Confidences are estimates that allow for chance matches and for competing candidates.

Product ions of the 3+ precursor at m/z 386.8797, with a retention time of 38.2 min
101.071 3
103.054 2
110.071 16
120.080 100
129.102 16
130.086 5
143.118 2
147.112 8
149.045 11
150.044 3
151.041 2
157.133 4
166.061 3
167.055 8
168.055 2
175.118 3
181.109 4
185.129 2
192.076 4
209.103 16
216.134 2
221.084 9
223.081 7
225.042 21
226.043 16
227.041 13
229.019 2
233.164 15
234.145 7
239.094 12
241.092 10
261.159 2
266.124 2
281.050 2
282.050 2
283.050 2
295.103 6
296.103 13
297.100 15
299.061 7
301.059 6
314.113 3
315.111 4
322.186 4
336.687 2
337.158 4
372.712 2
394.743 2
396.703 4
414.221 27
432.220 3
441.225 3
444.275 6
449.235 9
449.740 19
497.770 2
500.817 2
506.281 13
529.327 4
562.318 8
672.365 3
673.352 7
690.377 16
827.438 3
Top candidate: FLAHQISQSK (confident, 99%)
Modified residues: none
Formula: C52H83N15O15
Calculated mass: 1157.6193 Da
Bonds covered: 8 of 9
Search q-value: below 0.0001
Measured neutral mass: 1157.617 Da
Peaks accounted for: 101.07 = imm. Q, 110.07 = imm. H, 120.08 = imm. F, 129.10 = y1-H2O+, 130.09 = y1-NH3+, 147.11 = y1+, 157.13 = internal-LA-CO, 181.11 = internal-AH-CO, 185.13 = internal-LA, 209.10 = internal-AH, 216.13 = y2-H2O+, 233.16 = a2+, 234.15 = y2+, 261.16 = b2+, 266.12 = internal-HQ, 322.19 = internal-LAH, 336.69 = y6-H2O++, 337.16 = internal-AHQ, 414.22 = y7++, 441.23 = y8-NH3++, 449.24 = y4+, 449.74 = y8++, 497.77 = y9-NH3++, 506.28 = y9++, 562.32 = y5+, 672.37 = y6-H2O+, 673.35 = y6-NH3+, 690.38 = y6+, 827.44 = y7+

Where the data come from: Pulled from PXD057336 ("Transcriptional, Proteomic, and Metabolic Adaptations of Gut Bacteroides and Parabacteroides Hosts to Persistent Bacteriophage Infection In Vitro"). The digest was prepared with trypsin. Instrument = Orbitrap Exploris 480; fragmentation = HCD.